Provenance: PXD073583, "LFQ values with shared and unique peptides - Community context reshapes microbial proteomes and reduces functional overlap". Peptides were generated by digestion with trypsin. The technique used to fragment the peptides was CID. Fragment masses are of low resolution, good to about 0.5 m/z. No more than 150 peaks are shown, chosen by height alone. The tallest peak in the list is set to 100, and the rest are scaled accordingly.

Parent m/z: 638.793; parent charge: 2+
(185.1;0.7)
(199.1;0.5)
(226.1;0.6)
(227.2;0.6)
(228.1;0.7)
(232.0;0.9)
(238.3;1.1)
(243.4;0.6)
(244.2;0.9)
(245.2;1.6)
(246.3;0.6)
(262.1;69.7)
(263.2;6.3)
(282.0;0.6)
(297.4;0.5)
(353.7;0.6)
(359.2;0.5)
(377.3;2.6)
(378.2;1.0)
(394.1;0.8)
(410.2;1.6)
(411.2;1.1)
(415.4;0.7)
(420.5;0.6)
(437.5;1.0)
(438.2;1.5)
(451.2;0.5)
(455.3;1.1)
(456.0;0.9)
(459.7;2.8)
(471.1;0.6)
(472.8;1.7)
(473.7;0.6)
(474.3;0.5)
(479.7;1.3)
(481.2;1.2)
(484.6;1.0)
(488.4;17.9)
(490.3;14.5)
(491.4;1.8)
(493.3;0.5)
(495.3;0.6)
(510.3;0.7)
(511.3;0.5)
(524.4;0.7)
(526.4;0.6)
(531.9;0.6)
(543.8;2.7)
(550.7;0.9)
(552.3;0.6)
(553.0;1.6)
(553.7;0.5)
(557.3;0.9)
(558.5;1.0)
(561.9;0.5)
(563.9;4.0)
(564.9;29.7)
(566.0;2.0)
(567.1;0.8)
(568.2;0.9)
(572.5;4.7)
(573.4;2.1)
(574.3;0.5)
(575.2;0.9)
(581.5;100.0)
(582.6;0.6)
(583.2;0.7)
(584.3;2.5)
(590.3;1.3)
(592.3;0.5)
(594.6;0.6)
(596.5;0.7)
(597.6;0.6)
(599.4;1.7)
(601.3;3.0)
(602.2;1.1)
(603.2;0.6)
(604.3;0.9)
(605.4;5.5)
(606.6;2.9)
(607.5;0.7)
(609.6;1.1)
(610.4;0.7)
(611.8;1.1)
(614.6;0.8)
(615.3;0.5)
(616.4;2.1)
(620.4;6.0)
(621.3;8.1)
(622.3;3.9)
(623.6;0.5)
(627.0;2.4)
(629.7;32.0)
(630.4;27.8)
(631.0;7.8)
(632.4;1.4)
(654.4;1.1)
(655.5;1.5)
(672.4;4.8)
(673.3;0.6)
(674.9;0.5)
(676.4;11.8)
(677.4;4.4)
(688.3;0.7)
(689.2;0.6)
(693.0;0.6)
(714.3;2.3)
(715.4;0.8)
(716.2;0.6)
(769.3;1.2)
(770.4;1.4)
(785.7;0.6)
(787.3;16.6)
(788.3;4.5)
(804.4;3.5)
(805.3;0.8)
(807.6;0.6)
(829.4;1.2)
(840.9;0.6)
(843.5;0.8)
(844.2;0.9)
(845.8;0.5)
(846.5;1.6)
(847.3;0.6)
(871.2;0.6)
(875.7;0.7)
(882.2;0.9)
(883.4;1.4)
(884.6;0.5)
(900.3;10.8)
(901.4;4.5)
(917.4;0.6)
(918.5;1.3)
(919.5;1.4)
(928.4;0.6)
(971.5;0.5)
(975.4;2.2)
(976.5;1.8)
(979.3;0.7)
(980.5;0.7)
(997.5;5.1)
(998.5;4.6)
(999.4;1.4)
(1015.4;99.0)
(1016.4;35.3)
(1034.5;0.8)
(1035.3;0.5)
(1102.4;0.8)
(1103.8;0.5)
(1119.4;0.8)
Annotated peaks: y2+ +SR (262.1), y3+ +D (377.3), y4+ +I (490.3), y5+ +D (605.4), y6+ +A (676.4), y7+ +K (804.4), y8++ +N (459.7), y9+ +G (975.4), y9++ (488.4), y11++ +GE (581.5), b6+ (601.3), b7+ +A (672.4), b8+ +D (787.3), b9+ +I (900.3), b10+ +D (1015.4), b6-NH3+ (584.3), b10-H2O+ (997.5), parent-H2O++ (629.7), y4+ iso1 (491.4), b6+ iso1 (602.2), b7+ iso1 (673.3), y6+ iso1 (677.4), b8+ iso1 (788.3), y7+ iso1 (805.3), y9+ iso1 (976.5), b10+ iso1 (1016.4)
Shortlist:
1) DGEGNKADIDSR	99%
Modifications: none
Intensity explained: 68%
Bond coverage: 9 of 11
From protein: Chaperonin GroEL (groEL, A0A1M5YVS5)
Protein's organism: Butyrivibrio fibrisolvens
Measured neutral mass: 1275.571 Da